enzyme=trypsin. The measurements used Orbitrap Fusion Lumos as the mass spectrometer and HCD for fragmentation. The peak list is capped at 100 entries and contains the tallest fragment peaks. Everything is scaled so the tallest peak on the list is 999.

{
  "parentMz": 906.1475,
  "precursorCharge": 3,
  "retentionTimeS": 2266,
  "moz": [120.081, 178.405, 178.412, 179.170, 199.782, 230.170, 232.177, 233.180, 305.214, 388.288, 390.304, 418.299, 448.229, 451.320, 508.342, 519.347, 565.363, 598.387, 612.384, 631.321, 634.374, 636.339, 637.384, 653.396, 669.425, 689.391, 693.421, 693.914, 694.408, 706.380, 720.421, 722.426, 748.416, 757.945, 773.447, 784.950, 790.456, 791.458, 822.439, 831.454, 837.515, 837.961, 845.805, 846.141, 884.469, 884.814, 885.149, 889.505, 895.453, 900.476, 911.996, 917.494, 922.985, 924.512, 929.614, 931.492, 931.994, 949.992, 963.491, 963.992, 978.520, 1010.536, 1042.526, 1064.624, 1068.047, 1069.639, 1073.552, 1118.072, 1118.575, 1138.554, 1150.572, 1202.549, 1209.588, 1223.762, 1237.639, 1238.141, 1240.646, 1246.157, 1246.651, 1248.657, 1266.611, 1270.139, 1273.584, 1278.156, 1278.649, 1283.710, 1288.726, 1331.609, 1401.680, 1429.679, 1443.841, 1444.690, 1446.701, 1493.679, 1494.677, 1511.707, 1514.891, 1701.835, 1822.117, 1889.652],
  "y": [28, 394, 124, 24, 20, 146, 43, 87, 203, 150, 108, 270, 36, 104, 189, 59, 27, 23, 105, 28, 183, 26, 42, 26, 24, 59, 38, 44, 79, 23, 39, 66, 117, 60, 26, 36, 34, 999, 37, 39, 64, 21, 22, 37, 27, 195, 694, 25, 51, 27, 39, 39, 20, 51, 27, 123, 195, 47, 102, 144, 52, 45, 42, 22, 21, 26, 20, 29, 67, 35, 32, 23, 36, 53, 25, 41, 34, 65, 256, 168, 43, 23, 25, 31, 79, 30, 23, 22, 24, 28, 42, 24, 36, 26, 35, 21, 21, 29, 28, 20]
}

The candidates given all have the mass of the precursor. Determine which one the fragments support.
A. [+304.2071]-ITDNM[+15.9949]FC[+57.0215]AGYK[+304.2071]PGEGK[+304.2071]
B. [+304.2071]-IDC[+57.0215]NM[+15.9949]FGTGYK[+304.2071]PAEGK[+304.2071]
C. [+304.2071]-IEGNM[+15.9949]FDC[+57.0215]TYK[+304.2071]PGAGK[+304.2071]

A

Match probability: 99%
Peak labels: 120.08 F immonium | 305.21 cleaved tag | 390.30 a1 | 418.30 b1 | 451.32 y1 | 508.34 y2 | 519.35 b2 | 612.38 y6 2+ | 634.37 b3 | 637.38 y3 | 653.40 GYK[+304.2071] internal | 693.91 y7 2+ | 694.41 y4 | 720.42 a4 | 722.43 y8 2+ | 748.42 b4 | 757.95 y9 2+ | 773.45 y5-H2O | 791.46 y5 | 831.45 b5-CH4SO | 837.96 y10 2+ | 884.81 precursor-CH4SO 3+ | 895.45 b5 | 900.48 precursor-NH3 3+ | 963.49 b11 2+ | 963.99 b11 2+ isotope | 978.52 b6-CH4SO | 1042.53 b6 | 1138.55 b7-CH4SO | 1202.55 b7 | 1209.59 b8-CH4SO | 1223.76 y6 | 1266.61 b9-CH4SO | 1273.58 b8 | 1429.68 b10-CH4SO | 1443.84 y8 | 1493.68 b10 | 1494.68 b10 isotope | 1514.89 y9